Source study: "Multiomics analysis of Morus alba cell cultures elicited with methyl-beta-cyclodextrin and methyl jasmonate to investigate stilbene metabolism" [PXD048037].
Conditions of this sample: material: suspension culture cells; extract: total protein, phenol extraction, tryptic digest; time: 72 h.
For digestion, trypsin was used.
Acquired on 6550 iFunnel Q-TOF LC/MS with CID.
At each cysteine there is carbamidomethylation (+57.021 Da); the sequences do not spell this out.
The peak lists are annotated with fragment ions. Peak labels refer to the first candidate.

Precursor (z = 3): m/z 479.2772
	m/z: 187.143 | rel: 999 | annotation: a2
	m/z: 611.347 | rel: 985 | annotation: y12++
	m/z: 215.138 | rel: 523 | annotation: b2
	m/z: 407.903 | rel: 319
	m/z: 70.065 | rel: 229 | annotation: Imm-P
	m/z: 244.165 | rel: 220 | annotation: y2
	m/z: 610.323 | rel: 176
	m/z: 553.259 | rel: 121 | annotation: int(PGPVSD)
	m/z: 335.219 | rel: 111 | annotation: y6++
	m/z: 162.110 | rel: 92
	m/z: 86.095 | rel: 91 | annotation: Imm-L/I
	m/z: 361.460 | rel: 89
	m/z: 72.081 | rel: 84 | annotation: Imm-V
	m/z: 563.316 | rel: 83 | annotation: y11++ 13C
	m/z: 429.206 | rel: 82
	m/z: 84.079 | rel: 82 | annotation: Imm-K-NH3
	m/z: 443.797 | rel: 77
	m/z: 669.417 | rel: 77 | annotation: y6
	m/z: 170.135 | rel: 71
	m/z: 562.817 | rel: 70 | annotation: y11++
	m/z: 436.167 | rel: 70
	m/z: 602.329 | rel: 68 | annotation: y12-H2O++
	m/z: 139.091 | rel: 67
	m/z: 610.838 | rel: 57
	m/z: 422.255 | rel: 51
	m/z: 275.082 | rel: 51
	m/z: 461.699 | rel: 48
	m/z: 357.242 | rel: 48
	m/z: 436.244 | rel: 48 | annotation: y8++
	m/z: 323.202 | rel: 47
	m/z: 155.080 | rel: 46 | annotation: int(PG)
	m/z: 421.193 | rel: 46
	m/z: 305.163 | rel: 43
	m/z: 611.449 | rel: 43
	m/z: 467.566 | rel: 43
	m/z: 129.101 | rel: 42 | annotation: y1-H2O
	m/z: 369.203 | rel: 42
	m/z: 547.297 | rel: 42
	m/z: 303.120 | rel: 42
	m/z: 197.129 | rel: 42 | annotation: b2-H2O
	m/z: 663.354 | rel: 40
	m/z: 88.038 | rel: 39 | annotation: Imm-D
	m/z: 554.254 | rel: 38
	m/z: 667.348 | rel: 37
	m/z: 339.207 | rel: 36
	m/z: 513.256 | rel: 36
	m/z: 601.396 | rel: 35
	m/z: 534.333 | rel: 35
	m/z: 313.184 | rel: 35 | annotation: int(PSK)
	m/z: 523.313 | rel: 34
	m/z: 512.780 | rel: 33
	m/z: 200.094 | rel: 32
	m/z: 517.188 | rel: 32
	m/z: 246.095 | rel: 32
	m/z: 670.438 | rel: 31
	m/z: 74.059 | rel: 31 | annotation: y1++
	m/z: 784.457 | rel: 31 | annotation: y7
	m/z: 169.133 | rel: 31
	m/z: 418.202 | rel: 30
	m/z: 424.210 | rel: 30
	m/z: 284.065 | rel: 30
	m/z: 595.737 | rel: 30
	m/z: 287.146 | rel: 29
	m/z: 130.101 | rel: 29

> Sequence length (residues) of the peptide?
Peptide length = 14 residues.

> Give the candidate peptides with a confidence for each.
  TLPGPVSDPSKLPK: firm, 99%

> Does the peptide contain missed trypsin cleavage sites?
The sequence shows 1: after K11.